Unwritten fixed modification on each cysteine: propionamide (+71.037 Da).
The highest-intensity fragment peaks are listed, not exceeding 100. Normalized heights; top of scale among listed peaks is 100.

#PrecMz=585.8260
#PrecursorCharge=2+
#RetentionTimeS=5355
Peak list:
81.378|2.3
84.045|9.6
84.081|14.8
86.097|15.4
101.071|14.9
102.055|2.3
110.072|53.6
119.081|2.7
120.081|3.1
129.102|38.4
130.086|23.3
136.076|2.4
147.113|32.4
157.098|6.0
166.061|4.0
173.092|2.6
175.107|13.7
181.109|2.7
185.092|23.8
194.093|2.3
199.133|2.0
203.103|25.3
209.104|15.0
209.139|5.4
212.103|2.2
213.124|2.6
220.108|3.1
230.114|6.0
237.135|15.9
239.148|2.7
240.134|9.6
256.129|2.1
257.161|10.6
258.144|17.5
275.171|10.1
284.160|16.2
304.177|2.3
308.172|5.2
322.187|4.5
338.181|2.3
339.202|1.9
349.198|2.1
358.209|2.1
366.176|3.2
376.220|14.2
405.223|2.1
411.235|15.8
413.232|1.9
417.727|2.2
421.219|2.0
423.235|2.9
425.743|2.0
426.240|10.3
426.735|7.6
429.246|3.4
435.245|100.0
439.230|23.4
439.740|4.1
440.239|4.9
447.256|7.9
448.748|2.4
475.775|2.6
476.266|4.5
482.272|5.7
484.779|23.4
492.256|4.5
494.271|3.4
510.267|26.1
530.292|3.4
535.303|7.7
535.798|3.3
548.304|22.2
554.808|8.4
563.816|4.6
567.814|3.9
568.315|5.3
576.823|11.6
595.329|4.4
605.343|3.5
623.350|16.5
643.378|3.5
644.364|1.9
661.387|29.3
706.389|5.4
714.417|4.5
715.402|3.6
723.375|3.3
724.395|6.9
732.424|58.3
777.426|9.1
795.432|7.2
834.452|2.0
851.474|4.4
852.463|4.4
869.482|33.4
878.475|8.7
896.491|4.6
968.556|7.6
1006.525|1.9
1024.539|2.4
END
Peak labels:
* 147.113 = y1
* 275.171 = y2
* 376.220 = y3
* 447.256 = y4
* 548.304 = y5
* 661.387 = y6
* 732.424 = y7
* 869.482 = y8
* 435.245 = y8^2+
* 968.556 = y9
* 484.779 = y9^2+
* 535.303 = y10^2+
* 203.103 = b2
* 439.230 = b4
* 510.267 = b5
* 623.350 = b6
* 724.395 = b7
* 795.432 = b8
* 896.491 = b9
* 448.748 = b9^2+
* 1024.539 = b10
* 129.102 = y1-H2O
* 130.086 = y1-NH3
* 257.161 = y2-H2O
* 258.144 = y2-NH3
* 358.209 = y3-H2O
* 429.246 = y4-H2O
* 530.292 = y5-H2O
* 643.378 = y6-H2O
* 644.364 = y6-NH3
* 714.417 = y7-H2O
* 715.402 = y7-NH3
* 851.474 = y8-H2O
* 852.463 = y8-NH3
* 426.240 = y8-H2O^2+
* 426.735 = y8-NH3^2+
* 475.775 = y9-H2O^2+
* 476.266 = y9-NH3^2+
* 185.092 = b2-H2O
* 284.160 = b3-H2O
* 421.219 = b4-H2O
* 492.256 = b5-H2O
* 605.343 = b6-H2O
* 706.389 = b7-H2O
* 777.426 = b8-H2O
* 878.475 = b9-H2O
* 439.740 = b9-H2O^2+
* 1006.525 = b10-H2O
* 175.107 = a2
* 411.235 = a4
* 482.272 = a5
* 576.823 = prec-H2O^2+
* 173.092 = int TA
* 181.109 = int HA-CO
* 209.104 = int HA
* 209.139 = int VH-CO
* 212.103 = int TQ-H2O
* 230.114 = int TQ
* 237.135 = int VH
* 308.172 = int VHA
* 322.187 = int HAI
* 338.181 = int TVH
* 423.235 = int HAIT
* 84.045 = immonium Q-NH3
* 84.081 = immonium K-NH3
* 86.097 = immonium L/I
* 101.071 = immonium Q
* 110.072 = immonium H
Rank 1: TTVHAITATQK 99%
PTMs: none; Calculated mass: 1169.6404 Da; Explained intensity: 89%; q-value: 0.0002; Source protein: Glyceraldehyde-3-phosphate dehydrogenase (GAPDH, P10096); Precursor neutral mass: 1169.637 Da; Peptide ends: one end was not made by the enzyme

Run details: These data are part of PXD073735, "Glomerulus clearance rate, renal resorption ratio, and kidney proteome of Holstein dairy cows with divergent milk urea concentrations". The sample under study is from Bos taurus. Conditions of this sample: strain: German Holstein; material: kidney cortex and medulla; medium: total mixed ration, 15% crude protein. Digested with trypsin. Instrument: Q Exactive HF.